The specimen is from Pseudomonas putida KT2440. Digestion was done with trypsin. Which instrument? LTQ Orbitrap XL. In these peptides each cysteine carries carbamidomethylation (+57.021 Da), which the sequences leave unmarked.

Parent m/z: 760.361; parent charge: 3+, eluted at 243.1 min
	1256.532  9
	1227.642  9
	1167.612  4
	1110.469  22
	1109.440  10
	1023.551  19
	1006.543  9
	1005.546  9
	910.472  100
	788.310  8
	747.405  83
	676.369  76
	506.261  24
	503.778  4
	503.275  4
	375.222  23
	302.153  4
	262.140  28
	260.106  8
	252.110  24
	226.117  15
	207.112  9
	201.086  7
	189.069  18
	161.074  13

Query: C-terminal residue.
Lysine [K].

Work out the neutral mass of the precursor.
Taking the proton mass 1.00728 off the m/z and then multiplying by 3 gives 2278.061 Da.

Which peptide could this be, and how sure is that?
#1 GMAEEGNVYTGFLYAGLMIDK - very high, 99%

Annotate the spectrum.
y8 at 910.472, y7 at 747.405, y6 at 676.369, y2 at 262.140, y4 at 506.261, y3 at 375.222, y9 at 1023.551, b2 at 189.069, a2 at 161.074, b11 at 1109.440, y11 at 1227.642, y9-H2O iso1 at 1006.543, y9-H2O at 1005.546, b12 at 1256.532, b3 at 260.106, b8 at 788.310, int(AE) at 201.086, y9-H2O²⁺ iso1 at 503.778, y9-H2O²⁺ at 503.275, int(GLM) at 302.153